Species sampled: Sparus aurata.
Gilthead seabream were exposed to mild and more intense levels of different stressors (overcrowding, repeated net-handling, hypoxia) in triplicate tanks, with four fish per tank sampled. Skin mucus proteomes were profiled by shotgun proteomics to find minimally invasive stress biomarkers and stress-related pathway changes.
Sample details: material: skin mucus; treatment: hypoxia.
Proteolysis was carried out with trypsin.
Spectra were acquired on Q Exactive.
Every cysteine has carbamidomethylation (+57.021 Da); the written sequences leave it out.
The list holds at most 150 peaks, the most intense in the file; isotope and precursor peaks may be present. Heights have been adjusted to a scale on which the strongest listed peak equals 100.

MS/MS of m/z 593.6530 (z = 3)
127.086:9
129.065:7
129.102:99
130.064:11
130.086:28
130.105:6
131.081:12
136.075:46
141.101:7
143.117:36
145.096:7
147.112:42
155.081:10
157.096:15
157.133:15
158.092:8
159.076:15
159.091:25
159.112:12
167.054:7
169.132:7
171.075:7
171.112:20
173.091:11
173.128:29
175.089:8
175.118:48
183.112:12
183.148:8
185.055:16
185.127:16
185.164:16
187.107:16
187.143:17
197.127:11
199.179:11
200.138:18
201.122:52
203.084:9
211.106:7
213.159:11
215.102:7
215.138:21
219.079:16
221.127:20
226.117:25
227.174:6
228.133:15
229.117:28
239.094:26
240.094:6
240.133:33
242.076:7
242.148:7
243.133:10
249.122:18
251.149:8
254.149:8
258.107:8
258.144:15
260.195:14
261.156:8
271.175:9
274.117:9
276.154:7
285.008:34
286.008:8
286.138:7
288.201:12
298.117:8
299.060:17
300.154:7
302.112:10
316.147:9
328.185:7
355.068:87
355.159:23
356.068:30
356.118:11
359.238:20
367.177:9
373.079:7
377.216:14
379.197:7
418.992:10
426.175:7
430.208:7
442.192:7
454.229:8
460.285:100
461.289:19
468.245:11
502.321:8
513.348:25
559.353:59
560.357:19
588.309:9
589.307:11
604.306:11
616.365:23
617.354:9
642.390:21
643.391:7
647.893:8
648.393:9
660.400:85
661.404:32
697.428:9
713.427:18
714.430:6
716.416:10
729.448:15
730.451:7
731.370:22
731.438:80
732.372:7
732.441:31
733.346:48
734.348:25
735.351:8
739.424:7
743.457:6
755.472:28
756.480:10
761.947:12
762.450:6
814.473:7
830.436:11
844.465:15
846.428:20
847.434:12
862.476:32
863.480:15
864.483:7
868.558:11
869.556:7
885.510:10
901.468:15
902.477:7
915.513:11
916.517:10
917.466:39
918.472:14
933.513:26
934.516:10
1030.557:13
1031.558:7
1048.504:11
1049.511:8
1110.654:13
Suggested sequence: KYSPQEIAMATVTALR
Assignment confidence: good
Modified residues: none
Elemental formula: C78H131N21O24S
Monoisotopic mass: 1777.9397 Da
Error: -1.4 ppm
Precursor neutral mass: 1777.937 Da
Labelled peaks: y4 460.285 | y6 660.400 | y7 731.438 | y5 559.353 | y1 175.118 | b6 733.346 | Y immonium 136.075 | b8 917.466 | y8 862.476 | y6 M+1 661.404 | y7 M+1 732.441 | y9 933.513 | b6 M+1 734.348 | internal-PQE 355.159 | y6-18 642.390 | y3 359.238 | b7 846.428 | y4 M+1 461.289 | y5 M+1 560.357 | y7-18 713.427 | y8-18 844.465 | y8 M+1 863.480 | b8 M+1 918.472 | y2 288.201 | b7 M+1 847.434 | b5 604.306 | internal-PQEI 468.245 | b9 1048.504 | y9 M+1 934.516 | y2-17 271.175 | b6(2+) 367.177 | b9 M+1 1049.511 | b6 M+2 735.351 | y1-17 158.092 | y8 M+2 864.483 | b3 379.197 | internal-SPQE 442.192 | y6-18 M+1 643.391 | y7-18 M+1 714.430
Likely also present: ASVEVALNQLLEPIRK, 3+, precursor 594.02. Ions: y1 147.112 | b2 159.076 | b3 258.144 | y4 513.348 | y6 755.472 | y7 868.558 | y9 1110.654